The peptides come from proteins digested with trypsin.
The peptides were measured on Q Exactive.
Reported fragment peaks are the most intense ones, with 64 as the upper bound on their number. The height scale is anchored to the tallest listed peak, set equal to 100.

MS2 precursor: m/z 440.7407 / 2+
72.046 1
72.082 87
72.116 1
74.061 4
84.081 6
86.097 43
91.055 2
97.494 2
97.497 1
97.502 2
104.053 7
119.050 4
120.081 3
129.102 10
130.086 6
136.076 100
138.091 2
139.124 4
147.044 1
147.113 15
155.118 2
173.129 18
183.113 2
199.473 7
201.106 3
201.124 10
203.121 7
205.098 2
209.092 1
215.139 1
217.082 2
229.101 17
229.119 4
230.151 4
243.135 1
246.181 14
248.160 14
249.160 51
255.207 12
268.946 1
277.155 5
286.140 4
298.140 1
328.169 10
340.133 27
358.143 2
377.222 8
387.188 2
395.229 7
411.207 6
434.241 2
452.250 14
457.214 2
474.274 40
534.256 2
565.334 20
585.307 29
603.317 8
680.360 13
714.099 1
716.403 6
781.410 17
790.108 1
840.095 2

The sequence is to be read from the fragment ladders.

Precursor: m/z 440.7407; charge: 2+; neutral mass: 879.467 Da.

The y ions, taken from the C-terminus, build up from water plus a proton (19.018):
y1 147.113: +128.095 = K
y2 248.160: +101.047 = T
y3 395.229: +147.069 = F
y4 452.250: +57.021 = G
y5 565.334: +113.084 = L/I
y6 680.360: +115.026 = D
y7 781.410: +101.050 = T
End of the y ladder to MH+: 99.06 = V

The spectrum matches VTDIGFTK, whose calculated mass is 879.470 Da. These steps cannot tell L from I.

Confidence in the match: confident
Fragment assignments: y1 = 147.113, y2 = 248.160, y3 = 395.229, y4 = 452.250, y5 = 565.334, y6 = 680.360, y7 = 781.410, b2 = 201.124, y1-H2O = 129.102, y1-NH3 = 130.086, y2-H2O = 230.151, y3-H2O = 377.222, y4-H2O = 434.241, b2-H2O = 183.113, b3-H2O = 298.140, a2 = 173.129, int GF = 205.098, int TD = 217.082, int DI = 229.119, int DIG = 286.140, int TDIG = 387.188, immonium V = 72.082, immonium T = 74.061, immonium K-NH3 = 84.081, immonium L/I = 86.097, immonium F = 120.081